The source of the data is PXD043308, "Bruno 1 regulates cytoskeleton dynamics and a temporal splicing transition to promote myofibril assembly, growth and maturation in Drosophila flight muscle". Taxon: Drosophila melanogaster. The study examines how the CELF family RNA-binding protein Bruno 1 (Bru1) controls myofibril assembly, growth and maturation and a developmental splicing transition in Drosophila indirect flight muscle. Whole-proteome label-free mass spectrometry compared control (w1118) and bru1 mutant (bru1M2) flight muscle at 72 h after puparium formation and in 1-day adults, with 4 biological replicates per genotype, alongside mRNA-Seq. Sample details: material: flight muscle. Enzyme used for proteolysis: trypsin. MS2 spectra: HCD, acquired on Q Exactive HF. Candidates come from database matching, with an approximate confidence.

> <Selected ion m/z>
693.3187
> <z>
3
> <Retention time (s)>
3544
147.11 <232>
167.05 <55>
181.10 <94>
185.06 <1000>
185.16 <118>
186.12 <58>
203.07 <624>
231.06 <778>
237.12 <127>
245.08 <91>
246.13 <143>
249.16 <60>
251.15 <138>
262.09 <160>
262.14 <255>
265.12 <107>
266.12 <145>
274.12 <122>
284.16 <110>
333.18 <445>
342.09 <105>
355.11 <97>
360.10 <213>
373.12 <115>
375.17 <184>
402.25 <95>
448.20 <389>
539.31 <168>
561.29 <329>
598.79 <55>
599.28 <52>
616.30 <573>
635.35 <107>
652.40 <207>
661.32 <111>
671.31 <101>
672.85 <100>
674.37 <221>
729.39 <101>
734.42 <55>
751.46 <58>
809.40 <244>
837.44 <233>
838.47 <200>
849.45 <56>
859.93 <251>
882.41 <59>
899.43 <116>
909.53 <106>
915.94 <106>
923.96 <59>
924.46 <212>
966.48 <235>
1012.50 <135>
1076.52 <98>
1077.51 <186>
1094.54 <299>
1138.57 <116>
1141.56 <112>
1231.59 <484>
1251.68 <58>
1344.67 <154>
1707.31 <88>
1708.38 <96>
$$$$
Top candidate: DDETC[Carbamidomethyl]LIHQEYLLDADK (very strong, 99%)
Precursor mass error: +1.6 ppm
Intensity explained: 64%
Cleavages seen: 15 of 16
Precursor neutral mass: 2076.934 Da
Order not fixed by the main ion series: none
Peak assignments:
y1: 147.11
a2: 203.07
b2: 231.06
internal DE: 245.08
internal C[Carbamidomethyl]L-CO: 246.13
internal IH: 251.15
internal TC[Carbamidomethyl]: 262.09
y2: 262.14
internal HQ: 266.12
internal C[Carbamidomethyl]L: 274.12
y3: 333.18
b3-H2O: 342.09
b3: 360.10
internal TC[Carbamidomethyl]L: 375.17
y4: 448.20
y5: 561.29
y10(2+): 616.30
y11(2+): 672.85
y6: 674.37
y12(2+): 729.39
y13(2+): 809.40
y7: 837.44
y14(2+): 859.93
y15-NH3(2+): 915.94
y8: 966.48
y9-H2O: 1076.52
y9-NH3: 1077.51
y9: 1094.54
y10: 1231.59
y11: 1344.67
Probable co-eluting peptide: M[Oxidation]PEYDVIEFAR, charge 2, m/z 693.32; its peaks: y5 635.35, y6 734.42, y7 849.45, y8 1012.50, y9 1141.56